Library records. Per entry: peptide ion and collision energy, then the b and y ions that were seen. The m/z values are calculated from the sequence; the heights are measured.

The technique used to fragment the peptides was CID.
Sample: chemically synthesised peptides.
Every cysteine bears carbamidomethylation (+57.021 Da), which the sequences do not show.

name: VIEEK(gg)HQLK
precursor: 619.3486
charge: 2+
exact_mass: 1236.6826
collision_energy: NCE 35
mass/charge & Height & annotation \\
213.160 & 28 & b2 \\
260.197 & 25 & y2 \\
263.161 & 6 & y4^2 \\
342.202 & 8 & b3 \\
357.195 & 5 & b5^2 \\
384.230 & 18 & y5^2 \\
388.255 & 26 & y3 \\
425.725 & 3 & b6^2 \\
448.751 & 35 & y6^2 \\
471.245 & 18 & b4 \\
513.272 & 87 & y7^2 \\
525.314 & 52 & y4 \\
546.296 & 30 & b8^2 \\
569.814 & 68 & y8^2 \\
713.383 & 14 & b5 \\
767.452 & 39 & y5 \\
850.442 & 26 & b6 \\
896.495 & 58 & y6 \\
978.500 & 43 & b7 \\
1025.537 & 100 & y7 \\
1091.584 & 66 & b8 \\
1138.621 & 1 & y8 \\
$$$$

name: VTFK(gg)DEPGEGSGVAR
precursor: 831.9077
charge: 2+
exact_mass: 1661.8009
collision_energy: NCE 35
mass/charge & Height & annotation \\
246.156 & 3 & y2 \\
345.224 & 2 & y3 \\
402.246 & 8 & y4 \\
489.278 & 7 & y5 \\
546.299 & 72 & y6 \\
590.330 & 22 & b4 \\
658.315 & 31 & y12^2 \\
659.799 & 2 & b12^2 \\
675.342 & 13 & y7 \\
705.357 & 27 & b5 \\
709.333 & 1 & b13^2 \\
732.363 & 100 & y8 \\
782.374 & 19 & y14^2 \\
931.452 & 3 & b7 \\
958.459 & 63 & y10 \\
988.473 & 3 & b8 \\
1073.486 & 86 & y11 \\
1117.516 & 17 & b9 \\
1174.537 & 3 & b10 \\
1261.570 & 4 & b11 \\
1315.624 & 8 & y12 \\
1318.591 & 1 & b12 \\
1417.659 & 8 & b13 \\
1462.692 & 3 & y13 \\
1488.697 & 7 & b14 \\
$$$$

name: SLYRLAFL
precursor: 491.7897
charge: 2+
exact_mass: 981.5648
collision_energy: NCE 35
mass/charge & Height & annotation \\
201.123 & 14 & b2 \\
260.648 & 4 & b4^2 \\
279.170 & 79 & y2 \\
310.200 & 2 & y5^2 \\
350.207 & 3 & y3 \\
352.708 & 2 & b6^2 \\
364.187 & 4 & b3 \\
391.732 & 5 & y6^2 \\
426.242 & 41 & b7^2 \\
448.274 & 3 & y7^2 \\
463.292 & 42 & y4 \\
520.288 & 9 & b4 \\
619.393 & 7 & y5 \\
633.372 & 9 & b5 \\
704.409 & 100 & b6 \\
782.456 & 55 & y6 \\
851.477 & 51 & b7 \\
$$$$

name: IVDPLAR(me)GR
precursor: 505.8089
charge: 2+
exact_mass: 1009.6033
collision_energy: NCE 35
mass/charge & Height & annotation \\
342.219 & 100 & y6^2 \\
399.733 & 3 & y7^2 \\
449.267 & 1 & y8^2 \\
473.294 & 2 & y4 \\
$$$$